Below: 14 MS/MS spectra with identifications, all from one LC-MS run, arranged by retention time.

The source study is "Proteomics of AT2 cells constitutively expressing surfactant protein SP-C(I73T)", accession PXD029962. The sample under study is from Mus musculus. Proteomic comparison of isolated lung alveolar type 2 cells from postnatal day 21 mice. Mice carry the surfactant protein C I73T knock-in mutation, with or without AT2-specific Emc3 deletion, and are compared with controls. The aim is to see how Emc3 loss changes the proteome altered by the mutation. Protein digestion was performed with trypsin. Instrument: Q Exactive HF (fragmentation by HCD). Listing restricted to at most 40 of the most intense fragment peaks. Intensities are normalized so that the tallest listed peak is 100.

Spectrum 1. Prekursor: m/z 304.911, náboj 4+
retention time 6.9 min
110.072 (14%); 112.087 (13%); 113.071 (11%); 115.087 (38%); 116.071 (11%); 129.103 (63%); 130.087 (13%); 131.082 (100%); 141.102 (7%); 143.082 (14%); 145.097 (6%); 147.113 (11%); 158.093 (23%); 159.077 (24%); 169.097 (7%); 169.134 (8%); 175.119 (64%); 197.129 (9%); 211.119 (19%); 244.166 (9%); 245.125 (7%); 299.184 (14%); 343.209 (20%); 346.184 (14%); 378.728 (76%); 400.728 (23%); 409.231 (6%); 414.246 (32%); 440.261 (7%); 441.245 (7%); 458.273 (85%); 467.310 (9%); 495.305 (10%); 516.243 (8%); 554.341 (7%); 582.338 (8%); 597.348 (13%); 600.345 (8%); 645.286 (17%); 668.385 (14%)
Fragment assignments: y1 at 175.119, y4 at 458.273, b2 at 197.129, y1-17 at 158.093, y4-18 at 440.261, y4-17 at 441.245, a2 at 169.134, imm R-17 at 112.087
Match: VPSSSSVDSVPR (prob. 0.90)
Mods: none
Share of listed intensity explained: 25%
Bonds covered: 3 of 11
Protein: Enhancer of polycomb homolog 1 (Epc1, Q8C9X6)
Location: 779-790
Protein's organism: Mus musculus

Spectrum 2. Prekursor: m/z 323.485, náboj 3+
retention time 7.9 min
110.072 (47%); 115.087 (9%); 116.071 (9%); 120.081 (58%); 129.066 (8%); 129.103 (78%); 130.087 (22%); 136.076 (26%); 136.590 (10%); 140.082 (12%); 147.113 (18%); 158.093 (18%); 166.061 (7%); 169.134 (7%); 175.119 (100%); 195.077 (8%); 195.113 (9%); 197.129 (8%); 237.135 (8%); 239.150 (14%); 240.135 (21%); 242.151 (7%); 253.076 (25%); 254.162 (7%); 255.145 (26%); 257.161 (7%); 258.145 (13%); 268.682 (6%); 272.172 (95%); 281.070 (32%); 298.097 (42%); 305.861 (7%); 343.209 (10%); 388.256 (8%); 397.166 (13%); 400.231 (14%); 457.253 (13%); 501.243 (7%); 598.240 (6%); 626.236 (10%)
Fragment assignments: y1 at 175.119, y2 at 272.172, y2^2 at 136.590, y3 at 343.209, y4 at 400.231, y5 at 457.253, b2 at 298.097, b3 at 397.166, b6 at 626.236, y1-17 at 158.093, y2-18 at 254.162, y2-17 at 255.145, a6 at 598.240, internal GA at 129.066, internal HV at 237.135, imm H at 110.072
Match: C(+57.02)HVDGGAPR (prob. 0.99)
Mods: carbamidomethylation on C1
Share of listed intensity explained: 50%
Bonds covered: 7 of 8
Protein: Intercellular adhesion molecule 1 (Icam1, P13597)
Location: 134-142
Protein's organism: Mus musculus

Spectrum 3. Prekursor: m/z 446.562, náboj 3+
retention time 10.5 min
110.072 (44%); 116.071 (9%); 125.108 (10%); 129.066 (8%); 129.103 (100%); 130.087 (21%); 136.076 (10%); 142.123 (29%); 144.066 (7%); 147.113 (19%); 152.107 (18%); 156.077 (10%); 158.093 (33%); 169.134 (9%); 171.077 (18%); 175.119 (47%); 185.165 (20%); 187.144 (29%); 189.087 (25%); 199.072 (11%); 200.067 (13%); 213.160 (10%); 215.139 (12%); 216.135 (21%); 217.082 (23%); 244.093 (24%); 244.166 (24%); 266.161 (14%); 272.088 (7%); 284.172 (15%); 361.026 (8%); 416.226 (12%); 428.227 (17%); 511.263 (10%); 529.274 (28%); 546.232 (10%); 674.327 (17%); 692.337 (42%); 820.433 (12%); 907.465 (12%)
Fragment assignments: y1 at 147.113, y2 at 284.172, y4 at 428.227, y5 at 529.274, y6 at 692.337, y7 at 820.433, y8 at 907.465, b2 at 215.139, y1-18 at 129.103, y1-17 at 130.087, y2-18 at 266.161, y5-18 at 511.263, y6-18 at 674.327, a2 at 187.144, imm H at 110.072, imm Y at 136.076
Match: LTDTSKYTGSHK (prob. 0.99)
Mods: none
Share of listed intensity explained: 50%
Bonds covered: 8 of 11
Protein: Tubulin polymerization-promoting protein family member 3 (Tppp3, Q9CRB6)
Location: 125-136
Protein's organism: Mus musculus

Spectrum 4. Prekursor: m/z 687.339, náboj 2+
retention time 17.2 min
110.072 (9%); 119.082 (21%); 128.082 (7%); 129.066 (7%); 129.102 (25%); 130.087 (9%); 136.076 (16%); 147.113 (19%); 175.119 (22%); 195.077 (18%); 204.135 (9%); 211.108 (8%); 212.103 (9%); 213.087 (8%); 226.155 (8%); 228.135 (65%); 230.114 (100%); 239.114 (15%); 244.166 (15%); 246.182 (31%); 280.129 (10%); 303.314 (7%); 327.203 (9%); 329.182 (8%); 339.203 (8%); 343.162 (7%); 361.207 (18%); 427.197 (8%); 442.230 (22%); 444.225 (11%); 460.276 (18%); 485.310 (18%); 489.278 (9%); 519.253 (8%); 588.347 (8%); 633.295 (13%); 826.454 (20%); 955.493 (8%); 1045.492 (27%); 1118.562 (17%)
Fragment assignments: y1 at 147.113, y2 at 204.135, y6 at 519.253, y7 at 633.295, y11 at 1045.492, b2 at 230.114, b3 at 329.182, y1-18 at 129.102, y1-17 at 130.087, y5-18 at 444.225, b2-18 at 212.103, b2-17 at 213.087
Match: TQVPDTVNGGNSGK (prob. 0.90)
Mods: none
Share of listed intensity explained: 36%
Bonds covered: 6 of 13
Protein: Ras-related protein Rab-27B (Rab27b, Q99P58)
Location: 192-205
Protein's organism: Mus musculus

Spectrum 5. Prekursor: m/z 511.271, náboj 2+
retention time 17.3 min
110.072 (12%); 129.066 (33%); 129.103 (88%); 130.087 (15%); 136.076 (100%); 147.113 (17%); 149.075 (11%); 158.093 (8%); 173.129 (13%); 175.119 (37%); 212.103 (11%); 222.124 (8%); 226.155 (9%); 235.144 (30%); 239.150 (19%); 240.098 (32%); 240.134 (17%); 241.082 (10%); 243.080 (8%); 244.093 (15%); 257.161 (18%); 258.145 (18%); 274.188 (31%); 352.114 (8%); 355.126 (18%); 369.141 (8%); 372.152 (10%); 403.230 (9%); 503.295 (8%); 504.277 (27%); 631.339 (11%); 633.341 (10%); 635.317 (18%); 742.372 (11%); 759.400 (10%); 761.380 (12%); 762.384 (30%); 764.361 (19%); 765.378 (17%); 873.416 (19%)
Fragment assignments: y1 at 147.113, y5 at 631.339, y6 at 759.400, y1-18 at 129.103, y1-17 at 130.087, y2-18 at 257.161, y2-17 at 258.145, y6-17 at 742.372, a2 at 235.144, internal QDQ at 372.152, imm Y at 136.076
Match: VYQDQLQK (prob. 0.90)
Mods: none
Share of listed intensity explained: 41%
Bonds covered: 3 of 7
Protein: Torsin-1B (Tor1b, Q9ER41)
Location: 153-160
Protein's organism: Mus musculus

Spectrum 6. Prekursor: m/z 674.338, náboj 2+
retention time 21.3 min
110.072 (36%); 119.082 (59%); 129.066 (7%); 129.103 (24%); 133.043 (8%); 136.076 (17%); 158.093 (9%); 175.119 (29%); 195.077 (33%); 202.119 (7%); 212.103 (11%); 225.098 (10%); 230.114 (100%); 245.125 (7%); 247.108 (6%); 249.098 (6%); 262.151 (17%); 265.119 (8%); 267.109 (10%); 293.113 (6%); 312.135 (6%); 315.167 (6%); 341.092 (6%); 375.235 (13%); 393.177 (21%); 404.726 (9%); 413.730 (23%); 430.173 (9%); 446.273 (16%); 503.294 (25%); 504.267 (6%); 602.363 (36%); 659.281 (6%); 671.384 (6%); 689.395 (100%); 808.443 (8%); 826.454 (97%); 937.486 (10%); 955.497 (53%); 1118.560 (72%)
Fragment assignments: y1 at 175.119, y2 at 262.151, y3 at 375.235, y4 at 503.294, y5 at 602.363, y6 at 689.395, y7 at 826.454, y7^2 at 413.730, y8 at 955.497, y9 at 1118.560, b2 at 230.114, b3 at 393.177, b5 at 659.281, y1-17 at 158.093, y2-17 at 245.125, y6-18 at 671.384, y7-18 at 808.443, y7-18^2 at 404.726, y8-18 at 937.486, b2-18 at 212.103, a2 at 202.119, internal HS at 225.098, internal EH-18 at 249.098, internal YE-28 at 265.119, internal EH at 267.109, internal YE at 293.113, internal SVQ at 315.167, internal YEH at 430.173, imm H at 110.072, imm Y at 136.076
Match: TQYEHSVQISR (prob. 0.99)
Mods: none
Share of listed intensity explained: 82%
Bonds covered: 9 of 10
Protein: SEC14-like 3 (S. cerevisiae) (Sec14l3, Q5SQ27)
Location: 277-287
Protein's organism: Mus musculus

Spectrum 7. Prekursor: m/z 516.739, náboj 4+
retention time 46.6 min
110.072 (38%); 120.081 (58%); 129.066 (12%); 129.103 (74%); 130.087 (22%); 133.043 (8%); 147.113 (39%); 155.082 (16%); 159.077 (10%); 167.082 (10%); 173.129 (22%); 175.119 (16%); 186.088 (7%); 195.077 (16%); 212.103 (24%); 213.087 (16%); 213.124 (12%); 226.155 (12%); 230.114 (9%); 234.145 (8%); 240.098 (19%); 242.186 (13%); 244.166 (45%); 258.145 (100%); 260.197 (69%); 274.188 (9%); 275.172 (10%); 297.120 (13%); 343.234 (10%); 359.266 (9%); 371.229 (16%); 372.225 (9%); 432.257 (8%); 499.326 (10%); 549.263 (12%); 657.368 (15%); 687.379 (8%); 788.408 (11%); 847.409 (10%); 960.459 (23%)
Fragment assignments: y1 at 175.119, y3 at 432.257, y5 at 657.368, y6 at 788.408, y8 at 960.459, y9^2 at 549.263, b3-18 at 297.120, imm H at 110.072, imm F at 120.081
Match: EANFTVSSMHGDMPQKER (prob. 0.90)
Mods: none
Share of listed intensity explained: 23%
Bonds covered: 6 of 17

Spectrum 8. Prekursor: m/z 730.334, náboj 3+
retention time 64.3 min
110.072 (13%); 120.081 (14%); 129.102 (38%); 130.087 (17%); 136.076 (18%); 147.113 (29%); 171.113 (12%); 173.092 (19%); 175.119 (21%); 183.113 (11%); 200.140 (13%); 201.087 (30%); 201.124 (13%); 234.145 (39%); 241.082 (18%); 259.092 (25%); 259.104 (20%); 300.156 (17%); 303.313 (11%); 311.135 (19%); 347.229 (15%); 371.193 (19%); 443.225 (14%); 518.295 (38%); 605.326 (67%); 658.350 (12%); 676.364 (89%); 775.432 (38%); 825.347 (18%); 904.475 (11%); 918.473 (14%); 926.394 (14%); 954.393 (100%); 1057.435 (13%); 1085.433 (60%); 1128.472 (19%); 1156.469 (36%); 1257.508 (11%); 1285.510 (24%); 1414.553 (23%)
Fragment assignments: y1 at 147.113, y2 at 234.145, y3 at 347.229, y5 at 518.295, y6 at 605.326, y7 at 676.364, y8 at 775.432, y9 at 904.475, b3 at 311.135, b7 at 825.347, b8 at 954.393, b9 at 1085.433, b10 at 1156.469, b11 at 1285.510, b12 at 1414.553, y1-18 at 129.102, y1-17 at 130.087, y7-18 at 658.350, a8 at 926.394, a9 at 1057.435, a10 at 1128.472, internal VA at 171.113, internal AE-28 at 173.092, internal LS-18 at 183.113, internal AE at 201.087, internal LS at 201.124, internal EE-18 at 241.082, internal EE at 259.092, internal SGN at 259.104, internal EVA at 300.156
Match: (-17.03)-QAQQDRDEMAEEVASGNLSK (prob. 0.99)
Mods: cyclisation to pyroglutamate on the N-terminus
Share of listed intensity explained: 86%
Bonds covered: 13 of 19
Protein: Myosin-14 (Myh14, Q6URW6)
Location: 1726-1745
Protein's organism: Mus musculus

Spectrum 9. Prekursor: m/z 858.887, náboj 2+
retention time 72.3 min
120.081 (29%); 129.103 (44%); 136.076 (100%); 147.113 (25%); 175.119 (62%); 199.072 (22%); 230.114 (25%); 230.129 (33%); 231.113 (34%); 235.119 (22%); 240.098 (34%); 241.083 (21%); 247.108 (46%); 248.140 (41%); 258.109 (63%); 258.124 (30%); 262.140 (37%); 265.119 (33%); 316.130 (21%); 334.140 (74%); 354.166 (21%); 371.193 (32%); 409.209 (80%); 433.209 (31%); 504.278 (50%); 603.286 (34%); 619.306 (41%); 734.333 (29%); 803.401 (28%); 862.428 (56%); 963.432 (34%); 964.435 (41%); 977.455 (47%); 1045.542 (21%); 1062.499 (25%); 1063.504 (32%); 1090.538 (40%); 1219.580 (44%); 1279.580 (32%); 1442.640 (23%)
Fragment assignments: y1 at 175.119, y5 at 603.286, y7 at 803.401, y8 at 963.432, y9 at 1062.499, b2-18 at 258.124, a2 at 248.140, imm F at 120.081, imm Y at 136.076, y8 iso1 at 964.435, y9 iso1 at 1063.504
Match: QFYSEVC(+57.02)SLGQQDR (prob. 0.90)
Mods: carbamidomethylation on C7
Share of listed intensity explained: 30%
Bonds covered: 5 of 13
Protein: CDP-diacylglycerol--glycerol-3-phosphate 3-phosphatidyltransferase, mitochondrial (Pgs1, Q8BHF7)
Location: 435-448
Protein's organism: Mus musculus

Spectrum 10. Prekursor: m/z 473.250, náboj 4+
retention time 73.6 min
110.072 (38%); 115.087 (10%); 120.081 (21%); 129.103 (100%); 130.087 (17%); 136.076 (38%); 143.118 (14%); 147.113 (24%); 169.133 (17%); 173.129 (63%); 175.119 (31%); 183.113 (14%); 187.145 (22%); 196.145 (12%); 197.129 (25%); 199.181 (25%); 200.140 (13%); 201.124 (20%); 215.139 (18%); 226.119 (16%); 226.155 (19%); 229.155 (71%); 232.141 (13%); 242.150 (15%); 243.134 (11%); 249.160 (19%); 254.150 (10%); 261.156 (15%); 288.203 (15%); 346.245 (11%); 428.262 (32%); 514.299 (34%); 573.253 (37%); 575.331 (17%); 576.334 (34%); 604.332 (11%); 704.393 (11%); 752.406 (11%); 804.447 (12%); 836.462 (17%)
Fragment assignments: y1 at 147.113, y3 at 346.245, y5 at 604.332, y7 at 804.447, b5 at 573.253, y1-18 at 129.103, y1-17 at 130.087
Match: KVDDDLGTIESLEEAKK (prob. 0.90)
Mods: none
Share of listed intensity explained: 22%
Bonds covered: 5 of 16
Protein: Myosin-10 (Myh10, Q61879)
Location: 1379-1395
Protein's organism: Mus musculus

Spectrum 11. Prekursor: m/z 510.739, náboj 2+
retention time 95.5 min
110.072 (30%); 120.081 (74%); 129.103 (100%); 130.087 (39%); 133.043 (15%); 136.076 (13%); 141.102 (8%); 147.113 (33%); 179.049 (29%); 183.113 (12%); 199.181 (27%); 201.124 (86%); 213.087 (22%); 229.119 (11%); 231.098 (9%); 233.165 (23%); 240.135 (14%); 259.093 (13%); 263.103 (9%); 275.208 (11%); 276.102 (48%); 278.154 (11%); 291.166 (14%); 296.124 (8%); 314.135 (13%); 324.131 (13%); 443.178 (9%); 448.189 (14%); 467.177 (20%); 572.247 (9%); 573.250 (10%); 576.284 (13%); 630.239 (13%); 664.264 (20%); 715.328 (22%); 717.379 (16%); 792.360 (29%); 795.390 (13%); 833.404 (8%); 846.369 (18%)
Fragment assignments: y1 at 147.113, y3 at 291.166, y1-18 at 129.103, y1-17 at 130.087
Match: KPEDEMSGK (prob. 0.90)
Mods: none
Share of listed intensity explained: 21%
Bonds covered: 2 of 8
Protein: LIM and calponin homology domains-containing protein 1 (Limch1, Q3UH68)
Location: 697-705
Protein's organism: Mus musculus

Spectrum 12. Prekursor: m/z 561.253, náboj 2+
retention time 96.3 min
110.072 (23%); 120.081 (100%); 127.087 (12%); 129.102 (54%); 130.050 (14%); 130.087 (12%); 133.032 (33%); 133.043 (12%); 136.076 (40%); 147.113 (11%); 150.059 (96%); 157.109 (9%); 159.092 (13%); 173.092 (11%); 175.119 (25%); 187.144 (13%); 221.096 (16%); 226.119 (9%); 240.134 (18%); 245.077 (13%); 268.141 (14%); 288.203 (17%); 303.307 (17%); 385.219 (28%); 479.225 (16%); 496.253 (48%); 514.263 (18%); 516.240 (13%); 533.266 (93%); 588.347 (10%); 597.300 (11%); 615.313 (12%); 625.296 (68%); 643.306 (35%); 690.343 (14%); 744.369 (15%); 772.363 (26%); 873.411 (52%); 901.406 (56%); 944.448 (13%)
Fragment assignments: y1 at 150.059, y2 at 221.096, b2 at 268.141, b4 at 496.253, b5 at 625.296, b6 at 772.363, b7 at 901.406, b4-17 at 479.225, a5 at 597.300, a6 at 744.369, a7 at 873.411, internal RID at 385.219, internal RIDE at 514.263, imm F at 120.081
Match: (-17.03)-QRIDEFEAM (prob. 0.99)
Mods: cyclisation to pyroglutamate on the N-terminus
Share of listed intensity explained: 51%
Bonds covered: 6 of 8

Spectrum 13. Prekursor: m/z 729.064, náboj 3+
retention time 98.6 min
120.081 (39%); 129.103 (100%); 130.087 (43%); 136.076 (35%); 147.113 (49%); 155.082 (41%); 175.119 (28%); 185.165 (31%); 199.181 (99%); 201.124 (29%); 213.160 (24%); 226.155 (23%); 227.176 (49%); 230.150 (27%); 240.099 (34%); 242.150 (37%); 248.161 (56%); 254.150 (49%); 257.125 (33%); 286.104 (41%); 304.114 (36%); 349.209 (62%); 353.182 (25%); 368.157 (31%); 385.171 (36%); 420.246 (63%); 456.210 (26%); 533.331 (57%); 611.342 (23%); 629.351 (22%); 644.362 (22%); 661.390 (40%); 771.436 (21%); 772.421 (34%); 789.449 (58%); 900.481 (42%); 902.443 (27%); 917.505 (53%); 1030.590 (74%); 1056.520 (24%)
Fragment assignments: y1 at 147.113, y2 at 248.161, y3 at 349.209, y4 at 420.246, y5 at 533.331, y6 at 661.390, y7 at 789.449, y8 at 917.505, y9 at 1030.590, b2 at 227.176, b6 at 629.351, b9 at 902.443, b11 at 1056.520, y1-18 at 129.103, y1-17 at 130.087, y2-18 at 230.150, y6-17 at 644.362, y7-18 at 771.436, y7-17 at 772.421, y8-17 at 900.481, b6-18 at 611.342, a2 at 199.181, internal PG at 155.082, internal VL-28 at 185.165, internal LS at 201.124, internal VL at 213.160, internal LQ at 242.150, internal PGV at 254.150, internal QQ at 257.125, internal SDT-18 at 286.104, internal SDT at 304.114
Match: LLSDTVASDPGVLQQQLATTK (prob. 0.99)
Mods: none
Share of listed intensity explained: 83%
Bonds covered: 13 of 20
Protein: Microtubule-actin cross-linking factor 1, isoforms 1/2/3/4 (Macf1, Q9QXZ0)
Location: 3987-4007
Protein's organism: Mus musculus

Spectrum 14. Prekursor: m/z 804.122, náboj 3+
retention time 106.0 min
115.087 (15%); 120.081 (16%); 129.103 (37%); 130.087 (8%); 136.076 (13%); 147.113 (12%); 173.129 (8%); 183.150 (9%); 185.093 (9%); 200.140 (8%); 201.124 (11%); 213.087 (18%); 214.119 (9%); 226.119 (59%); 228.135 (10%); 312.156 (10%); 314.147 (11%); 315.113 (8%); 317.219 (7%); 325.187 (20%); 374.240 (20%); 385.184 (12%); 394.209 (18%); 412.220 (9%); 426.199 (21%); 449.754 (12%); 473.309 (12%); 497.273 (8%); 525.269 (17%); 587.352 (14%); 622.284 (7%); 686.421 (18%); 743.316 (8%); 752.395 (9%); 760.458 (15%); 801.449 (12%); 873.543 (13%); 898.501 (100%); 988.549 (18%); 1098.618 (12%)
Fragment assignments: y1 at 147.113, y3 at 374.240, y4 at 473.309, y5 at 587.352, y6 at 686.421, y7 at 801.449, y8 at 898.501, y8^2 at 449.754, y10 at 1098.618, b10 at 988.549, y1-18 at 129.103, y1-17 at 130.087, internal PDV at 312.156, internal PQV at 325.187, internal PQVS at 412.220, internal PDVN at 426.199, internal PDVNV at 525.269, imm F at 120.081
Match: IKAPSFSVSAPQVSIPDVNVNLK (prob. 0.90)
Mods: none
Share of listed intensity explained: 56%
Bonds covered: 9 of 22
Protein: AHNAK nucleoprotein (Ahnak, E9Q616)
Location: 4962-4984
Protein's organism: Mus musculus